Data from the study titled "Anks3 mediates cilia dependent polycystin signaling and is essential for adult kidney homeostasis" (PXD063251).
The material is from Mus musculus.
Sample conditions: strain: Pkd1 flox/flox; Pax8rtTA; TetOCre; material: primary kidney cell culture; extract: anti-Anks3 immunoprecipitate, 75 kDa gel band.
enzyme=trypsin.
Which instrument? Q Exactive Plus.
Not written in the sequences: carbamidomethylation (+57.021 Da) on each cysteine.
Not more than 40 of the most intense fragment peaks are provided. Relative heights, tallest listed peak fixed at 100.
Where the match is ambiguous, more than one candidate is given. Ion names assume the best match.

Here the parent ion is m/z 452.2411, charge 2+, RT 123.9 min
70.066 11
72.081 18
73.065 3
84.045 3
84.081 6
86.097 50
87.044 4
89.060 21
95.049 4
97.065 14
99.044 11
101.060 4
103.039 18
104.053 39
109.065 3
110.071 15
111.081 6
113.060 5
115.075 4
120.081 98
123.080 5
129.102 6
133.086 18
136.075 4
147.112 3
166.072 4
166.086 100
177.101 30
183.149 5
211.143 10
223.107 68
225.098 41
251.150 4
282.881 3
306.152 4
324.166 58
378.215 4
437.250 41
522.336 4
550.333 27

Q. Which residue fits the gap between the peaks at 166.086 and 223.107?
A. The distance between the peaks is 57.021, which fits the residue mass of glycine (G), 57.021.

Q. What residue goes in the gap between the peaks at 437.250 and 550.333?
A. The two peaks differ by 113.083; this matches leucine or isoleucine (L/I), residue mass 113.084.

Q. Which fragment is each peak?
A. y1 +F (166.086) | y2 +G (223.107) | b2 +SH (225.098) | b3 +V (324.166) | b4 +L (437.250) | b5 +L (550.333) | b3-H2O (306.152) | a5 (522.336) | imm. V (72.081) | imm. L/I (86.097) | imm. M (104.053) | imm. H (110.071) | imm. F (120.081)

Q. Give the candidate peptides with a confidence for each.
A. SHVLLMGF (prob. 99%)

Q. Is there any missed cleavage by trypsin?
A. No.

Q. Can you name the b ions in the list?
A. b2, b3, b4 and b5.

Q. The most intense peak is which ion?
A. Peak at m/z 166.086, assigned y1: the last residue (F), charge 1+.

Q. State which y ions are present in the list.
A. y1 and y2.